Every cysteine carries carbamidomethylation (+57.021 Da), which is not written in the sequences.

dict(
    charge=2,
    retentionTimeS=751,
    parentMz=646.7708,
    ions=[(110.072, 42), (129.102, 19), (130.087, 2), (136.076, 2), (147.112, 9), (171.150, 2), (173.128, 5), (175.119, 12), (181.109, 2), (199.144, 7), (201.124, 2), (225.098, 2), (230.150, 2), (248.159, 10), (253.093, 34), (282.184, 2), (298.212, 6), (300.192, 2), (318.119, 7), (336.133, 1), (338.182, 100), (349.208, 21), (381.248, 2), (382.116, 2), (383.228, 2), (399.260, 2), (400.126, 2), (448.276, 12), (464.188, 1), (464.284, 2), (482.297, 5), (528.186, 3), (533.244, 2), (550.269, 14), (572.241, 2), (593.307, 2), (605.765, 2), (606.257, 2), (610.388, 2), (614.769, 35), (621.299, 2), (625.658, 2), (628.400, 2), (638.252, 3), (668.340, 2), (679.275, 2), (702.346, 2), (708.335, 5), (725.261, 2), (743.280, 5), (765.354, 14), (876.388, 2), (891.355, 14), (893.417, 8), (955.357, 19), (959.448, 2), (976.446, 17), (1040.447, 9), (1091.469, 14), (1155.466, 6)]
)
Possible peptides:
- HDM[+15.9949]QGSAPDYR	0.99
Precursor error: +1.5 ppm | Share of listed intensity explained: 72% | Cleavages seen: 9 of 10 | Protein match: Aromatic-L-amino-acid decarboxylase (100119990, A0A7M7G4B6) | Residues: 336-346 | Protein's organism: Nasonia vitripennis | Neutral mass: 1291.527 Da | Order not shown by the fragments: P8-D9
Assignments: 110.07 -> H immonium; 136.08 -> Y immonium; 175.12 -> y1; 225.10 -> a2; 253.09 -> b2; 336.13 -> b3-64; 338.18 -> y2; 382.12 -> b3-18; 400.13 -> b3; 464.19 -> b4-64; 528.19 -> b4; 550.27 -> y4; 614.77 -> precursor-64^2; 621.30 -> y5; 638.25 -> precursor-17^2; 679.28 -> b7-64; 708.34 -> y6; 725.26 -> b7-18; 743.28 -> b7; 765.35 -> y7; 876.39 -> y8-17; 891.36 -> b9-64; 893.42 -> y8; 955.36 -> b9; 976.45 -> y9-64; 1040.45 -> y9; 1091.47 -> y10-64; 1155.47 -> y10

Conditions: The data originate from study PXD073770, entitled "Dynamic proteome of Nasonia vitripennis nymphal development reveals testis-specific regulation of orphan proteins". Source organism: Nasonia vitripennis. The protease here was trypsin. Analysis was carried out on Q Exactive HF.